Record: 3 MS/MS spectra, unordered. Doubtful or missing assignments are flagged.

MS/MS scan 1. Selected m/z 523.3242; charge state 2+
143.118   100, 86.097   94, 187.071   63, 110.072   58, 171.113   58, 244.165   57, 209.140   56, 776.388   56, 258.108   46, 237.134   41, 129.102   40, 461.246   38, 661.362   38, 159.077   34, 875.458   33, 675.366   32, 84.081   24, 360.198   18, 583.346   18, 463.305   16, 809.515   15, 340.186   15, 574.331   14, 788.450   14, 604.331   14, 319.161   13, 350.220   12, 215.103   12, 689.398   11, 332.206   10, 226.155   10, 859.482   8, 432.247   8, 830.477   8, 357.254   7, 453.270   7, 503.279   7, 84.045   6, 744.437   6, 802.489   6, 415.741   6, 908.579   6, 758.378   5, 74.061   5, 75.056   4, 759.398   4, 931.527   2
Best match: HVLLPELPK
Probability correct: 0.75
Other candidates: anything else - 0.25
Measured neutral mass: 1044.634 Da
Annotation: 84.045 [immonium E-H2O], 84.081 [immonium K-NH3], 86.097 [immonium L/I], 110.072 [immonium H], 129.102 [y1-H2O], 209.140 [a2], 226.155 [y2-H2O], 237.134 [b2], 244.165 [y2], 332.206 [b3-H2O], 340.186 [LPE internal], 350.220 [b3], 357.254 [y3], 453.270 [LLPE internal], 463.305 [b4], 583.346 [y5], 689.398 [b6], 802.489 [b7], 809.515 [y7], 908.579 [y8]

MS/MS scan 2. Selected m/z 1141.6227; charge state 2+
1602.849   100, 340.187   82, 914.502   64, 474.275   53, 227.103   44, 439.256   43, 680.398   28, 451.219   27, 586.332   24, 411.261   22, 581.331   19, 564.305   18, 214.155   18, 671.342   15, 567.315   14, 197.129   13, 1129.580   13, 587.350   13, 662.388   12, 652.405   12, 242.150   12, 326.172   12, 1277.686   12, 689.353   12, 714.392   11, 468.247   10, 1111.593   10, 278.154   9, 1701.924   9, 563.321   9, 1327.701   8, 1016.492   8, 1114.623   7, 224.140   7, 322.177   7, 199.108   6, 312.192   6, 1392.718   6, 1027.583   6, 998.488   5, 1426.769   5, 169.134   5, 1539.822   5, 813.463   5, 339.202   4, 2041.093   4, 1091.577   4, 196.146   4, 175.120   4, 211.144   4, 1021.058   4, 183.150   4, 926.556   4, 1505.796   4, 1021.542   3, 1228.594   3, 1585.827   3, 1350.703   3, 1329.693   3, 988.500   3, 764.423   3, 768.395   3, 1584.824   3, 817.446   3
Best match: QLPELVPLDYSIPTEIPVMK
Probability correct: 0.75
Other candidates: anything else - 0.25
Measured neutral mass: 2281.231 Da
Annotation: 169.134 [VP-CO internal], 183.150 [LP-CO internal], 197.129 [VP internal], 199.108 [PT internal], 211.144 [LP internal], 214.155 [a2], 224.140 [b2-H2O], 227.103 [PE internal], 242.150 [b2], 278.154 [y2], 312.192 [IPT internal], 322.177 [b3-NH3], 326.172 [PLD internal], 339.202 [b3], 340.187 [LPE internal], 439.256 [PELV internal], 451.219 [b4-NH3], 468.247 [b4], 474.275 [y4], 563.321 [b5-H2O], 564.305 [b5-NH3], 581.331 [b5], 652.405 [a6], 662.388 [b6-H2O], 680.398 [b6], 689.353 [PLDYSI internal], 817.446 [y7], 914.502 [y8], 1021.058 [y18(2+)], 1027.583 [y9], 1114.623 [y10], 1277.686 [y11], 1392.718 [y12], 1505.796 [y13], 1584.824 [y14-H2O], 1585.827 [y14-NH3], 1602.849 [y14], 1701.924 [y15], 2041.093 [y18]

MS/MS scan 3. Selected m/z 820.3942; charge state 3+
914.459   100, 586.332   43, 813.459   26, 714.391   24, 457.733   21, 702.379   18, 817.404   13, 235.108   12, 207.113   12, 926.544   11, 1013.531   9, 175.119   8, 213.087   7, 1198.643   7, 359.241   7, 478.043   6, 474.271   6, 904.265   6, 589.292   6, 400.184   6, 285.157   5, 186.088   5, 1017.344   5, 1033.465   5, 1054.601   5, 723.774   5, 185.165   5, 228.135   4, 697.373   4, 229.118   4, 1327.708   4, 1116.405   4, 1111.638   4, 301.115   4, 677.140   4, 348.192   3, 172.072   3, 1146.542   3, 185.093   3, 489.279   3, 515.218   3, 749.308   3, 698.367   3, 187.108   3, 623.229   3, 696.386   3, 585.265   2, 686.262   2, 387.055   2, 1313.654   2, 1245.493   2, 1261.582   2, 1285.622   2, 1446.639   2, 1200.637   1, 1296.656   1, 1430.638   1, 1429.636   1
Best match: SFLGNDDIGNLDGQVPDLDDLAR
Probability correct: 0.75
Other candidates: anything else - 0.25
Measured neutral mass: 2458.161 Da
Annotation: 172.072 [GN internal], 175.119 [y1], 185.093 [PD-CO internal], 186.088 [GQ internal], 207.113 [a2], 213.087 [PD internal], 228.135 [NL internal], 229.118 [DI internal], 235.108 [b2], 285.157 [LGN internal], 301.115 [DGQ internal], 348.192 [b3], 359.241 [y3], 400.184 [LGND internal], 457.733 [y8(2+)], 474.271 [y4], 589.292 [y5], 702.379 [y6], 749.308 [b7], 817.404 [y7], 914.459 [y8], 1013.531 [y9], 1033.465 [b10], 1146.542 [b11], 1261.582 [b12], 1313.654 [y12], 1429.636 [b14-NH3], 1430.638 [b14-NH3 M+1], 1446.639 [b14]

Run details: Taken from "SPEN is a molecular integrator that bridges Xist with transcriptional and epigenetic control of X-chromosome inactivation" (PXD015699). Organism(s): Mus musculus. Experimental condition: material: nuclear extract; extract: GFP-trap immunoprecipitate. Enzyme used for proteolysis: trypsin. Instrument = Q Exactive HF-X; fragmentation = HCD.